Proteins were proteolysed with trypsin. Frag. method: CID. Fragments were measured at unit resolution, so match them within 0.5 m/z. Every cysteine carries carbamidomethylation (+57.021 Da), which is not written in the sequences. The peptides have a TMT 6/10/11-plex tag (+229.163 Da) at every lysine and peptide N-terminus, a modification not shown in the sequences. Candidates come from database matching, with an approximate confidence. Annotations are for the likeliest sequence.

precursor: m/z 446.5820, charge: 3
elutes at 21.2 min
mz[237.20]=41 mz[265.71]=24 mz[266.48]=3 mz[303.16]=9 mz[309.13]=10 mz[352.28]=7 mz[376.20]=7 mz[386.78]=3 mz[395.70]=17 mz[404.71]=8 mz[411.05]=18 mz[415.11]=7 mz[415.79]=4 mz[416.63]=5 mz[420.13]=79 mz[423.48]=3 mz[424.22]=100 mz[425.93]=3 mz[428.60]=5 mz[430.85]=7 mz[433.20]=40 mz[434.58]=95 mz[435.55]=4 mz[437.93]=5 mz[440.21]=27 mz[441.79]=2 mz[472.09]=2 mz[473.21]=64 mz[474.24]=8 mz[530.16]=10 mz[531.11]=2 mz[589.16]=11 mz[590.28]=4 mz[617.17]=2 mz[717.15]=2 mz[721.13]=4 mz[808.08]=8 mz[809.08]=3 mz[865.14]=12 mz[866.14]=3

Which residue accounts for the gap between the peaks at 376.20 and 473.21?
For a gap of 97.01, the match is proline (P), with residue mass 97.05.

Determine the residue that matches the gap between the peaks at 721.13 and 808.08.
With a residue mass of 87.03, serine (S) matches the gap of 86.95.

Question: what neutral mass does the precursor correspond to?
Using (m/z − 1.00728) × 3, the mass is 1336.724 Da.

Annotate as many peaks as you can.
376.20 y1, 473.21 y2, 237.20 y2^2+, 530.16 y3, 265.71 y3^2+, 617.17 y4, 309.13 y4^2+, 721.13 b5, 808.08 b6, 404.71 b6^2+, 865.14 b7, 433.20 b7^2+, 395.70 b6-H2O^2+, 424.22 b7-H2O^2+, 474.24 y2 isotope, 531.11 y3 isotope, 809.08 b6 isotope, 866.14 b7 isotope

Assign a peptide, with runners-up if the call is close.
STESSSGPK
Confidence in the match: 0.99

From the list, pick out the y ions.
y1, y2, y3 and y4.

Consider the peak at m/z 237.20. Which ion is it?
That's y2^2+ at m/z 237.20, in other words the last 2 residues (PK), charge 2+.

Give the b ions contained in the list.
b5, b6 and b7.

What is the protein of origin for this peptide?
Ataxin-2 (Atxn2, O70305), residues 282 to 290.